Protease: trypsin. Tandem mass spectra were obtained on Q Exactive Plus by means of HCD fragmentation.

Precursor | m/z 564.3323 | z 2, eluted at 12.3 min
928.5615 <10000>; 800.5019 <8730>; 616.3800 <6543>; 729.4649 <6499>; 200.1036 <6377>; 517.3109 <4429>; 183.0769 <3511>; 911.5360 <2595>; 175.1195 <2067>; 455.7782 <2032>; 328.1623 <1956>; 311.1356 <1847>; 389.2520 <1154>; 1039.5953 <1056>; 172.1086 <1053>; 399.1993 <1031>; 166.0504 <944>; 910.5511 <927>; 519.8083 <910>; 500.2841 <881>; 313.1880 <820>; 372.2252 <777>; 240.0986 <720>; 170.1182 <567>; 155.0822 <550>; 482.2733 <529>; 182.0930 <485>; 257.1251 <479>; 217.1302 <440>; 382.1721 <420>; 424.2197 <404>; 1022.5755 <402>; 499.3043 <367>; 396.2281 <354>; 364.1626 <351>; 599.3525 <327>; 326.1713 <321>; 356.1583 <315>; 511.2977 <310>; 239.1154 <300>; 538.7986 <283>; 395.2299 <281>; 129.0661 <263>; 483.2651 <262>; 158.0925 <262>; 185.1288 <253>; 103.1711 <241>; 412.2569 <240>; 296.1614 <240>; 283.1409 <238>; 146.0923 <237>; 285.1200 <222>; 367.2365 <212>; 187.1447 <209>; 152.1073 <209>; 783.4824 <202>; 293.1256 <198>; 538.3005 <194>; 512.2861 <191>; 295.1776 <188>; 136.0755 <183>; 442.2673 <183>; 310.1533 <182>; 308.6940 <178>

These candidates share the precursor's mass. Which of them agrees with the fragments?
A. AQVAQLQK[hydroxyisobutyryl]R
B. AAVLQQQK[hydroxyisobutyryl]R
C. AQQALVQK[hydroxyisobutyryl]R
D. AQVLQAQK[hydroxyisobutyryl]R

Option C: AQQALVQK[hydroxyisobutyryl]R. The matched b and y ions number 5 for A, 3 for B, 12 for C and 6 for D.

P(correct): 0.90
Assigned peaks: 158.0925: y1-NH3 | 172.1086: a2 | 175.1195: y1 | 182.0930: b2-H2O | 183.0769: b2-NH3 | 185.1288: AL internal | 200.1036: b2 | 257.1251: QQ internal | 308.6940: y4(2+) | 310.1533: b3-H2O | 311.1356: b3-NH3 | 313.1880: QAL internal | 328.1623: b3 | 372.2252: y2-NH3 | 382.1721: b4-NH3 | 389.2520: y2 | 399.1993: b4 | 412.2569: QALV internal | 442.2673: VQK[hydroxyisobutyryl] internal | 499.3043: y3-H2O | 500.2841: y3-NH3 | 512.2861: b5 | 517.3109: y3 | 599.3525: y4-NH3 | 616.3800: y4 | 729.4649: y5 | 783.4824: y6-NH3 | 800.5019: y6 | 911.5360: y7-NH3 | 928.5615: y7 | 1039.5953: y8-NH3